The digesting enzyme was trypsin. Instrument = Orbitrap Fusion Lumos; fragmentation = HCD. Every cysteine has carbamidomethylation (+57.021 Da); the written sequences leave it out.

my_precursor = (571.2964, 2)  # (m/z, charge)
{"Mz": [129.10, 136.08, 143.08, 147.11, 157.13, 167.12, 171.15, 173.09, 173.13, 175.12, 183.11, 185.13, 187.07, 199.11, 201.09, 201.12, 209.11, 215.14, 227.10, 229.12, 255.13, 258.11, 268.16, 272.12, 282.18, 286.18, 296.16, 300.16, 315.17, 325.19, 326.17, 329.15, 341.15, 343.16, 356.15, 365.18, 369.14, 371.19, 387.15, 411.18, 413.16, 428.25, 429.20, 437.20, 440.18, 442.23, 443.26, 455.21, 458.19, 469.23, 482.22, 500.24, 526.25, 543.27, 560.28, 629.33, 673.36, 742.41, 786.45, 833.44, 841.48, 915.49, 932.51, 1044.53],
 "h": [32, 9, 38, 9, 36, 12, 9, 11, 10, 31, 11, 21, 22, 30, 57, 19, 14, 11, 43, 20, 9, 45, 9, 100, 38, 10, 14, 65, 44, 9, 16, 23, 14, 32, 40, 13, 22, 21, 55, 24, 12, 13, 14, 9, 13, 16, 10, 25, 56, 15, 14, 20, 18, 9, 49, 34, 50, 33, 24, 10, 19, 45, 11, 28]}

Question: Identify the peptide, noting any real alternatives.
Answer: {"PEEILGVNDR": "99%"}

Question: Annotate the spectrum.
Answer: {"175.12": "y1", "199.11": "a2", "227.10": "b2", "329.15": "int VND", "356.15": "b3", "469.23": "b4", "560.28": "y5", "673.36": "y6", "786.45": "y7", "915.49": "y8", "1044.53": "y9"}

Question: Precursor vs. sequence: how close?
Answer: The theoretical value, m/z 571.2960, yields a relative error of +0.7 ppm.

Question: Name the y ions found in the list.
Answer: y1, y5, y6, y7, y8 and y9.

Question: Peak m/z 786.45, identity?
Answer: m/z 786.45 is identified as y7, representing the last 7 residues (ILGVNDR), charge 1+.

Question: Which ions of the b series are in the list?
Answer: b2, b3 and b4.